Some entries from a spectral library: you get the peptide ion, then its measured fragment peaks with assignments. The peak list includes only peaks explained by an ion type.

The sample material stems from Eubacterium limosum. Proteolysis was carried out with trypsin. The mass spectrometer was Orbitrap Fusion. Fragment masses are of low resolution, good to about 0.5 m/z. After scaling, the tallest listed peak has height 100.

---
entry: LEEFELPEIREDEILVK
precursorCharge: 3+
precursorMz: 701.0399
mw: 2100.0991
mass_to_charge: [215.15, 243.10, 372.23, 501.47, 519.27, 558.04, 648.30, 671.23, 727.69, 761.42, 762.36, 791.92, 865.69, 921.27, 930.25, 985.75, 994.85]
height: [3, 8, 4, 3, 2, 4, 3, 39, 19, 5, 1, 12, 35, 9, 100, 3, 8]
label: ["a2", "b2", "b3", "y8^2", "b4", "y9^2", "b5", "y11^2", "y12^2", "b6", "b6 13C", "y13^2", "y14^2", "y15-H2O^2", "y15^2", "y16-H2O^2", "y16^2"]
ID confidence: 99%

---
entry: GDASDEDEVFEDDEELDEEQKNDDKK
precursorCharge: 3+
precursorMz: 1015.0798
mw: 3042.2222
mass_to_charge: [390.44, 619.36, 672.21, 868.21, 900.42, 918.46, 925.62, 934.30, 957.89, 981.00, 996.36, 1063.71, 1104.20, 1113.24, 1177.96, 1226.21, 1235.09, 1290.64, 1299.57, 1327.63, 1357.20, 1401.01, 1436.17]
height: [8, 10, 9, 26, 13, 19, 25, 16, 11, 13, 21, 100, 24, 31, 46, 19, 73, 19, 39, 17, 35, 49, 18]
label: ["y3", "y5", "b7-H2O", "y14^2", "b9-H2O", "b9", "y15^2", "y23^3", "y24^3", "y16-H2O^2", "y25^3", "y17^2", "y18-H2O^2", "y18^2", "y19^2", "y20-H2O^2", "y20^2", "y21-H2O^2", "y21^2", "b23^2", "y22^2", "y23^2", "y24^2"]
ID confidence: 99%

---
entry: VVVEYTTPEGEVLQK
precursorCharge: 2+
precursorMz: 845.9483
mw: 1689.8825
mass_to_charge: [388.30, 427.31, 487.43, 590.37, 673.42, 691.41, 697.53, 747.07, 774.41, 775.44, 792.47, 837.13, 899.49, 900.45, 990.51, 1000.53, 1001.57, 1101.60, 1102.59, 1204.63, 1264.73, 1265.76, 1303.71, 1304.65, 1393.80, 1394.84, 1416.87, 1417.89, 1544.90, 1545.89]
height: [9, 5, 5, 11, 15, 11, 4, 28, 37, 10, 17, 32, 100, 33, 6, 32, 17, 42, 12, 6, 15, 8, 13, 7, 7, 3, 7, 4, 13, 4]
label: ["y3", "b4", "y4", "b5", "y6 or b6-H2O", "b6", "y12^2", "y13^2", "b7-H2O", "b7-H2O 13C", "b7", "prec-H2O^2", "y8", "y8 13C", "a9", "y9", "y9 13C", "y10", "y10 13C", "b11", "y11", "y11 13C", "b12", "b12 13C", "y12", "y12 13C", "b13", "b13 13C", "b14", "b14 13C"]
ID confidence: 99%

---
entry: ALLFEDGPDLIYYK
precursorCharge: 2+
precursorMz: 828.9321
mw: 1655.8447
mass_to_charge: [310.19, 473.33, 586.51, 689.41, 746.48, 793.58, 820.05, 911.61, 912.43, 968.61, 1083.63, 1084.67, 1184.86, 1185.82, 1212.73, 1213.79, 1347.69, 1359.61]
height: [17, 49, 25, 82, 17, 75, 96, 21, 15, 100, 93, 19, 67, 15, 51, 15, 21, 27]
label: ["y2", "y3", "y4", "b6", "b7", "y13^2", "prec-H2O^2", "y7", "y7 13C", "y8", "y9", "y9 13C", "b11", "b11 13C", "y10", "y10 13C", "b12", "y11"]
ID confidence: 99%

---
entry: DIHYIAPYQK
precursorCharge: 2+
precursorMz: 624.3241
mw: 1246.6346
mass_to_charge: [348.28, 366.17, 367.08, 438.30, 501.34, 510.42, 529.31, 535.43, 536.42, 566.93, 588.32, 606.48, 607.45, 615.53, 642.27, 713.40, 714.29, 719.40, 720.44, 882.50, 883.62]
height: [13, 27, 8, 7, 12, 100, 25, 44, 13, 34, 58, 43, 15, 76, 21, 30, 16, 46, 12, 55, 26]
label: ["b3-H2O", "b3", "b3 13C", "y3", "a4", "y8^2", "b4", "y4", "y4 13C", "y9^2", "y5-H2O", "y5", "y5 13C", "prec-H2O^2", "b5", "b6", "b6 13C", "y6", "y6 13C", "y7", "y7 13C"]
ID confidence: 99%